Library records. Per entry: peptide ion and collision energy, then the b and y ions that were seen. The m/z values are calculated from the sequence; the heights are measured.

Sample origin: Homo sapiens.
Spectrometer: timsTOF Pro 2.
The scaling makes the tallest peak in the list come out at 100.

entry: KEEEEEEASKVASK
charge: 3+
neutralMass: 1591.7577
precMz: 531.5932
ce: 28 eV
mz: [234.145, 258.145, 305.182, 345.711, 387.187, 387.661, 404.250, 410.232, 474.753, 516.230, 532.345, 539.275, 595.265, 603.796, 619.377, 644.799, 645.273, 668.317, 680.317, 690.414, 723.833, 732.839, 774.315, 819.457, 903.358, 948.500, 974.395, 1061.427, 1077.542, 1335.627]
rel: [4, 24, 26, 19, 29, 30, 39, 24, 36, 36, 23, 24, 5, 36, 100, 23, 62, 35, 15, 79, 30, 67, 38, 43, 60, 4, 19, 18, 13, 8]
ann: ["y2", "b2", "y3", "y7^2", "b3", "b6^2", "y4", "y8^2", "y9^2", "b4", "y5", "y10^2", "b10^2", "y11^2", "y6", "b11^2", "b5", "y12^2", "b12^2", "y7", "b13^2", "y13^2", "b6", "y8", "b7", "y9", "b8", "b9", "y10", "y12"]

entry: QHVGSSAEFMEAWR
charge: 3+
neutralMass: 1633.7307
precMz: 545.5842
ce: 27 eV
mz: [298.643, 361.198, 365.193, 398.683, 420.197, 432.235, 472.217, 509.247, 561.278, 596.279, 602.259, 667.316, 692.318, 796.358, 839.387, 943.427, 968.429, 1039.467, 1506.679]
rel: [10, 14, 9, 12, 17, 23, 11, 13, 100, 17, 26, 40, 68, 32, 34, 15, 20, 10, 2]
ann: ["b6^2", "y2", "b3", "b8^2", "y6^2", "y3", "b9^2", "b5", "y4", "b6", "b11^2", "b7", "y5", "b8", "y6", "b9", "y7", "y8", "y13"]

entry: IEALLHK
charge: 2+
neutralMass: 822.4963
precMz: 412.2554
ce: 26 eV
mz: [243.134, 284.172, 427.255, 510.340, 540.339, 581.377, 677.398, 710.420]
rel: [14, 15, 15, 8, 11, 100, 8, 60]
ann: ["b2", "y2", "b4", "y4", "b5", "y5", "b6", "y6"]

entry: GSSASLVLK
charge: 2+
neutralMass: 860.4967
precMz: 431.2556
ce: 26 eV
mz: [260.197, 359.265, 390.162, 472.349, 503.246, 559.381, 602.314, 630.419, 715.398, 717.451]
rel: [25, 21, 8, 16, 6, 94, 11, 46, 1, 100]
ann: ["y2", "y3", "b5", "y4", "b6", "y5", "b7", "y6", "b8", "y7"]

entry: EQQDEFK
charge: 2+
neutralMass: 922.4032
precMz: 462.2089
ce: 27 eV
mz: [258.108, 294.181, 423.224, 501.194, 538.251, 630.237, 666.309, 794.368]
rel: [63, 31, 44, 24, 100, 37, 92, 32]
ann: ["b2", "y2", "y3", "b4", "y4", "b5", "y5", "y6"]